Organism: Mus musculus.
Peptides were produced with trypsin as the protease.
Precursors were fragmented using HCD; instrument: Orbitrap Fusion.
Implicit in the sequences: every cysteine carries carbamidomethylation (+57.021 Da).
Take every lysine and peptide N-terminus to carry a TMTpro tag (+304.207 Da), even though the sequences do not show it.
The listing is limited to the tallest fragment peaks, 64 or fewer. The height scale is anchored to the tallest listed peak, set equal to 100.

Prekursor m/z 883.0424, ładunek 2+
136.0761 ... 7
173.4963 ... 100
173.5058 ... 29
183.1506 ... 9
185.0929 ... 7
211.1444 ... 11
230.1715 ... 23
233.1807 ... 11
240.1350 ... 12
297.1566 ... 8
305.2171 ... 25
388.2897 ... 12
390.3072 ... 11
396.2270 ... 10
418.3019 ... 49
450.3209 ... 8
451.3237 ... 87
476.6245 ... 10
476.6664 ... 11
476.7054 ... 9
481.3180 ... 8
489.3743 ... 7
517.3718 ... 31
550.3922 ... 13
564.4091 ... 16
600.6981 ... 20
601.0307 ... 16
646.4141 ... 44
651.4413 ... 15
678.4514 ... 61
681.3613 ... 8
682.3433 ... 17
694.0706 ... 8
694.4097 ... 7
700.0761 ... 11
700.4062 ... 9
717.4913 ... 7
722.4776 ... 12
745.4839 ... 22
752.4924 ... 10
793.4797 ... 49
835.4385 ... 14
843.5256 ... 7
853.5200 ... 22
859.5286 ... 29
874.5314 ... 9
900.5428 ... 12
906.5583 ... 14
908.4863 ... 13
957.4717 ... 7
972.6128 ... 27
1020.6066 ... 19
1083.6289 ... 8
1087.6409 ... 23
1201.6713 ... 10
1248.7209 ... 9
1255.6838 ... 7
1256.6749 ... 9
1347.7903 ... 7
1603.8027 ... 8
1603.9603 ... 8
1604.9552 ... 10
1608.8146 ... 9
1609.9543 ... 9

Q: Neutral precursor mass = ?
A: 1764.070 Da, from (m/z − 1.00728) × 2.

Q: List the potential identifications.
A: LVEVNLN[Deamidated]NIK 0.99

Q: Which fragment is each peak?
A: cleaved tag 305.2171, a_1 390.3072, b_1 418.3019, y_1 451.3237, a_2 489.3743, b_2 517.3718, y_2 564.4091, b_3 646.4141, y_3 678.4514, a_4 717.4913, b_4 745.4839, y_4 793.4797, b_5 859.5286, precursor-NH3++ 874.5314, y_5 906.5583, b_6 972.6128, y_6 1020.6066, b_7 1087.6409, y_8 1248.7209, y_9 1347.7903